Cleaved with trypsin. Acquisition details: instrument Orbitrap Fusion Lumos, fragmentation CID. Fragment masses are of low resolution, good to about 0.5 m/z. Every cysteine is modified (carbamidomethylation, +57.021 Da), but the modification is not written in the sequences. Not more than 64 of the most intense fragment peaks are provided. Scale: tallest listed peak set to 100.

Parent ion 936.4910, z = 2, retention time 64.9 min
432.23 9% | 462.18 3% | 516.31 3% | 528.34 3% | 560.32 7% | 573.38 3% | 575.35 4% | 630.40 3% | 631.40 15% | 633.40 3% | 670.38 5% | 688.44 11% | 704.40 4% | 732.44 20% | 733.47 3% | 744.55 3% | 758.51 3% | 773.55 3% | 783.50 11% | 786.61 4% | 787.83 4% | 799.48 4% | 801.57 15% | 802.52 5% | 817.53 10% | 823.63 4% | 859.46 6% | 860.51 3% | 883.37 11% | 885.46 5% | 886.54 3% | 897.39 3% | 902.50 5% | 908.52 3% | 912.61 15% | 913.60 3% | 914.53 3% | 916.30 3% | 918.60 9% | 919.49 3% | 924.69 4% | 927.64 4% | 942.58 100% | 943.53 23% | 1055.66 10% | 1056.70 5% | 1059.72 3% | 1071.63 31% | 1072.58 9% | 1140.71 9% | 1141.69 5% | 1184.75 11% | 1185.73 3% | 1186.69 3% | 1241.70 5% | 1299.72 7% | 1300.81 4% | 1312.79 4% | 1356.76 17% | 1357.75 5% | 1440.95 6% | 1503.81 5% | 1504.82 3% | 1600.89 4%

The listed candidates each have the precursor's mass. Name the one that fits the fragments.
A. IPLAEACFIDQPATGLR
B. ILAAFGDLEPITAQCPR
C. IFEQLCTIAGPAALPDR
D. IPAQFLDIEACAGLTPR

B, namely ILAAFGDLEPITAQCPR. The b and y ion matches total 1 for A, 21 for B, 2 for C and 2 for D.

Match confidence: confident, 99%
Matched peaks: y8 942.58; y9 1071.63; y8+i 943.53; y6 732.44; y12 1356.76; b9-H2O 912.61; b8 801.57; y5 631.40; b7 688.44; y10 1184.75; b8-H2O 783.50; y9+i 1072.58; b11 1140.71; y3 432.23; y11 1299.72; y4 560.32; b14 1440.95; b11+i 1141.69; b8+i 802.52; y12+i 1357.75; y13 1503.81; b12 1241.70; y11+i 1300.81; precursor-H2O²⁺ 927.64; y15²⁺ 823.63; b15 1600.89; b13 1312.79; b6 573.38; y6+i 733.47; y10+i 1185.73; b9-H2O+i 913.60; b5 516.31; a8 773.55; y13+i 1504.82